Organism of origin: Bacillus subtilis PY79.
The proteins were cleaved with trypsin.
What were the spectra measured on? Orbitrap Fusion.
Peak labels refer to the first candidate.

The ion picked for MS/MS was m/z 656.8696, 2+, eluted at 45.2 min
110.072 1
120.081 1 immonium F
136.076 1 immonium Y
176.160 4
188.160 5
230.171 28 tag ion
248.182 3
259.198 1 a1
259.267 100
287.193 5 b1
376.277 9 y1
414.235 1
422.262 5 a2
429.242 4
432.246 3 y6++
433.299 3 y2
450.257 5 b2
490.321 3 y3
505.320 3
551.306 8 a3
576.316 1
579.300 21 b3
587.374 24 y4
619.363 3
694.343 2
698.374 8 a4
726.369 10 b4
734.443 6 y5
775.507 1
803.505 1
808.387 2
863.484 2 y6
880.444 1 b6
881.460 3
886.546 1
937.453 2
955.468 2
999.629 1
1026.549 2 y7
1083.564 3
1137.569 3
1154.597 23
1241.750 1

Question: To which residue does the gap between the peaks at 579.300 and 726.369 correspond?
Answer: The gap is 147.069, which matches phenylalanine (F), residue mass 147.068.

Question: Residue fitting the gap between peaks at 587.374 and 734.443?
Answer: Observed 147.069, residue mass 147.068, matched to phenylalanine (F).

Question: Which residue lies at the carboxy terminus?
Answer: Lysine [K].

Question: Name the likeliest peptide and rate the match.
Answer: [+229.1629]-GYEFPGGK[+229.1629] - 0.99